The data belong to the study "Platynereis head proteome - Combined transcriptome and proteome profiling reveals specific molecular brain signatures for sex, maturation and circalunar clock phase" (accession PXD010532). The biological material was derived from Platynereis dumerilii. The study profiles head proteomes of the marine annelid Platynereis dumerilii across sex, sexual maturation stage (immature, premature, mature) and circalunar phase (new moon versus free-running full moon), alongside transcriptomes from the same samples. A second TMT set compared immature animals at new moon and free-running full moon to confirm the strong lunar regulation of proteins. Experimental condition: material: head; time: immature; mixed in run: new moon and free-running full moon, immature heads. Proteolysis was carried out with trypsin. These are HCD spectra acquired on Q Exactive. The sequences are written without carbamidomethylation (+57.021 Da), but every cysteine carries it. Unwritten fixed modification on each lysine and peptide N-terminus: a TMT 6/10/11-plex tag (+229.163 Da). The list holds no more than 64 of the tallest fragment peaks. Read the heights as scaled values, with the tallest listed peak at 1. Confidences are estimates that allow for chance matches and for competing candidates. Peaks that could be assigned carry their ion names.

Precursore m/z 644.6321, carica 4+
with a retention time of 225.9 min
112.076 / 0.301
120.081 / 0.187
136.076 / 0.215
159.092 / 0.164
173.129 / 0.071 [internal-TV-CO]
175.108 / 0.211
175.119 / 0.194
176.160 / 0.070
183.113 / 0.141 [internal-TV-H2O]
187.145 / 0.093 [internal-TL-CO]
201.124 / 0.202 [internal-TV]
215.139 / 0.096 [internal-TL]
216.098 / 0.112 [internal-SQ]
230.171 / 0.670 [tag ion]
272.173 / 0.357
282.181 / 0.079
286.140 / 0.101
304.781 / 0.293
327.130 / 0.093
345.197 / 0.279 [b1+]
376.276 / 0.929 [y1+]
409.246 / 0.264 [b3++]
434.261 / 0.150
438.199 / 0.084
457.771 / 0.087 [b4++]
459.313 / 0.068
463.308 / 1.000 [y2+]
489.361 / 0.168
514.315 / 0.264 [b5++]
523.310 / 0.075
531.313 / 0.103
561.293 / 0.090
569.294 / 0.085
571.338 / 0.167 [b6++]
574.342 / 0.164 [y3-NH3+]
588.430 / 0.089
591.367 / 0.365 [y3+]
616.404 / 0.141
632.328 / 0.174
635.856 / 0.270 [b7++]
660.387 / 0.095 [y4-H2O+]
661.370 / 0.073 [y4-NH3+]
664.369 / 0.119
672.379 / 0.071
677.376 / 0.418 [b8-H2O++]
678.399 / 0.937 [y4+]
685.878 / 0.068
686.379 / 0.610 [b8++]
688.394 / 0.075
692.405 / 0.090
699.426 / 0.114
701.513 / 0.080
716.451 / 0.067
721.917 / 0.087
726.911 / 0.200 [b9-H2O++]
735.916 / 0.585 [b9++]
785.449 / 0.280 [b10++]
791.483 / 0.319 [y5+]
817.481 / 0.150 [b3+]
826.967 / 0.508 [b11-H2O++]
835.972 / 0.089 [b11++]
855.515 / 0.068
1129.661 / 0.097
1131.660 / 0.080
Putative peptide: N[Deamidated]KDPINETVVTLLSQSK via the M+1 peak [90%]
Modifications: deamidation on N1
Elemental formula: C105[13C]12H199N24[15N]3O36
Neutral mass: 2574.499 Da (M+1 peak)